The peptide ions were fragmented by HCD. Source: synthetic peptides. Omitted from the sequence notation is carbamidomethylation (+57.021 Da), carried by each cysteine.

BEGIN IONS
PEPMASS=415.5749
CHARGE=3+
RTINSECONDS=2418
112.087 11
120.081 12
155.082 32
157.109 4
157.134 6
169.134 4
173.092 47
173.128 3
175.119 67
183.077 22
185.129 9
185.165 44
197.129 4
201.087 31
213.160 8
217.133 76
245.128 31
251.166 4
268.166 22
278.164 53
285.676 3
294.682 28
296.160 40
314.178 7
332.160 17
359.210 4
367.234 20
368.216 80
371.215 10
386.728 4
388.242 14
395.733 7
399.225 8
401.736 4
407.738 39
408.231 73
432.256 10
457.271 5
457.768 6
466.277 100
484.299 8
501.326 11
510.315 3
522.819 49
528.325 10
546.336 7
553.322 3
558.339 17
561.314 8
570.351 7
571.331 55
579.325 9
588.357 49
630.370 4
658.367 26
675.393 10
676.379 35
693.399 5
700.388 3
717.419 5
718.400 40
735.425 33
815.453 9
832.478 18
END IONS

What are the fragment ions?
y1+ = 175.119 | y3+ = 388.242 | y4+ = 501.326 | y4++ = 251.166 | y5+ = 588.357 | y5++ = 294.682 | y6+ = 735.425 | y6++ = 368.216 | y7+ = 832.478 | y8++ = 466.277 | y9++ = 522.819 | y10++ = 558.339 | b2+ = 201.087 | y1-H2O+ = 157.109 | y3-NH3+ = 371.215 | y4-NH3+ = 484.299 | y5-H2O+ = 570.351 | y5-NH3+ = 571.331 | y5-H2O++ = 285.676 | y6-H2O+ = 717.419 | y6-NH3+ = 718.400 | y6-H2O++ = 359.210 | y7-NH3+ = 815.453 | y7-H2O++ = 407.738 | y7-NH3++ = 408.231 | y8-H2O++ = 457.271 | y8-NH3++ = 457.768 | b2-H2O+ = 183.077 | b3-H2O+ = 296.160 | a2+ = 173.092 | internal-AL-CO = 157.134 | internal-VP-CO = 169.134 | internal-AL = 185.129 | internal-LV-CO = 185.165 | internal-VP = 197.129 | internal-LV = 213.160 | internal-PF-CO = 217.133 | internal-PF = 245.128 | internal-PFS = 332.160 | internal-PFSLGR = 658.367 | immonium R-NH3 = 112.087 | immonium F = 120.081

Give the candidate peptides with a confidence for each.
EALVPFSLGRR (prob. 99%)

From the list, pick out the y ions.
y1, y3, y4, y5, y6, y7, y8, y9 and y10.

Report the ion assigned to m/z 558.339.
Ion: y10++. m/z: 558.339. Corresponds to the last 10 residues (ALVPFSLGRR), charge 2+.